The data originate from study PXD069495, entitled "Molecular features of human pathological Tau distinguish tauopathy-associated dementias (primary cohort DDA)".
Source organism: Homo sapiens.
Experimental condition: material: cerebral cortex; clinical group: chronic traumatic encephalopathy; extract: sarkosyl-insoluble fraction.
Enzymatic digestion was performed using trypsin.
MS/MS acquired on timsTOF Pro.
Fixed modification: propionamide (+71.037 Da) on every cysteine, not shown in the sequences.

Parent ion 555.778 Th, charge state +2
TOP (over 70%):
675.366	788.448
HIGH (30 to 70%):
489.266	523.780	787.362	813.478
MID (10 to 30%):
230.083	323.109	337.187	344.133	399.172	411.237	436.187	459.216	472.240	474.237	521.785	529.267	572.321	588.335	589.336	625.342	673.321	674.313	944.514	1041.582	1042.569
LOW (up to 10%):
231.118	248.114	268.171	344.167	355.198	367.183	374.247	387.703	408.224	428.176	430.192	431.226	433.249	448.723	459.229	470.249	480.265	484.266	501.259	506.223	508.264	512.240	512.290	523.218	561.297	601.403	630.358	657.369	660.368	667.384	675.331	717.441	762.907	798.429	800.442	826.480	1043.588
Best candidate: [Formyl]-YMLSVDNLK
Match confidence: very likely, 85%
Lower-ranked matches: none found
Modified residues: formylation on the N-terminus | Formula: C49H79N11O16S | Theoretical neutral mass: 1109.5427 Da | Intensity explained: 32% | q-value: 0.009 | Neutral mass: 1109.541 Da | Order not fixed by the main ion series: Y1-M2, N7-K9
Peak assignments: 675.37 = y6+; 788.45 = y7+; 489.27 = y4+; 472.24 = y4-NH3+; 323.11 = b2+; 436.19 = b3+; 588.34 = y5+; 523.22 = b4+; 657.37 = y6-H2O+; 374.25 = y3+